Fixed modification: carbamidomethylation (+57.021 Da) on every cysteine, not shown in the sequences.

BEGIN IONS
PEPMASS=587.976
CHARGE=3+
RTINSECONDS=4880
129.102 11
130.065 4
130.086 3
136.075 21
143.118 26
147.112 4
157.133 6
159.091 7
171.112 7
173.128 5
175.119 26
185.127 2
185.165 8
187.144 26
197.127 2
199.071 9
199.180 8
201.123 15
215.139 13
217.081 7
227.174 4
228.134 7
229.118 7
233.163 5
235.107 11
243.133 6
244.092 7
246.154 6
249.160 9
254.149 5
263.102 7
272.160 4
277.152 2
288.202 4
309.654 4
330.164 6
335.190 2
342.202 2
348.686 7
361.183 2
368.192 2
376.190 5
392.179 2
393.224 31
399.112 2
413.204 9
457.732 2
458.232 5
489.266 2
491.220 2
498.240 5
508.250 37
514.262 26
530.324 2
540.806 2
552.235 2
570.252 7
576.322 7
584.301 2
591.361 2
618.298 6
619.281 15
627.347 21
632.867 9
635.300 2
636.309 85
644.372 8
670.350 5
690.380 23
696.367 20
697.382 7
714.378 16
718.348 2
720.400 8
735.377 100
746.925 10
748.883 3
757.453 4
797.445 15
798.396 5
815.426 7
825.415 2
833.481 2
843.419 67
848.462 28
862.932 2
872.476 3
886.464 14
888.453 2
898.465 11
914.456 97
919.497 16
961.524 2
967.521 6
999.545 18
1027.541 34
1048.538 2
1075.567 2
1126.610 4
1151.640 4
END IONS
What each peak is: internal-AI-CO 157.133; internal-LS-CO 173.128; y1 175.119; internal-AI 185.127; internal-SE-H2O 199.071; internal-LS 201.123; internal-LE-CO 215.139; internal-SE 217.081; internal-VQ 228.134; internal-DL 229.118; internal-DF-CO 235.107; internal-LE 243.133; internal-QD 244.092; y2 246.154; internal-DF 263.102; y5-H2O 2+ 309.654; internal-LSE 330.164; b6-H2O 2+ 348.686; y6 2+ 368.192; y3 393.224; b7-H2O 2+ 413.204; b8 2+ 457.732; y4-NH3 491.220; y4 508.250; b4 514.262; y5-H2O 618.298; y5-NH3 619.281; b5 627.347; y5 636.309; b6-H2O 696.367; b6 714.378; y6-NH3 718.348; y6 735.377; a7 815.426; b7-H2O 825.415; b7 843.419; y7 848.462; a8 886.464; b8 914.456; y8 919.497; a9 999.545; b9 1027.541; y9 1048.538; b10 1126.610
Match: RLEDLSEAIVQDFAR, secure, 99%
PTMs: none
Molecular formula: C76H124N22O26
Calculated mass: 1760.9057 Da
Intensity explained: 70%
Bonds covered: 11 of 14
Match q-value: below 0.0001
Source protein: GOLD domain-containing protein (100114539, A0A7M7J2I1)
Organism: Nasonia vitripennis
Order not fixed by the main ion series: R1-D4

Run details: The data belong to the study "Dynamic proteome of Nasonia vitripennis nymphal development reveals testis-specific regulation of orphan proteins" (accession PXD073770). Organism of origin: Nasonia vitripennis. Protein cleavage by trypsin. MS/MS acquired on Q Exactive HF.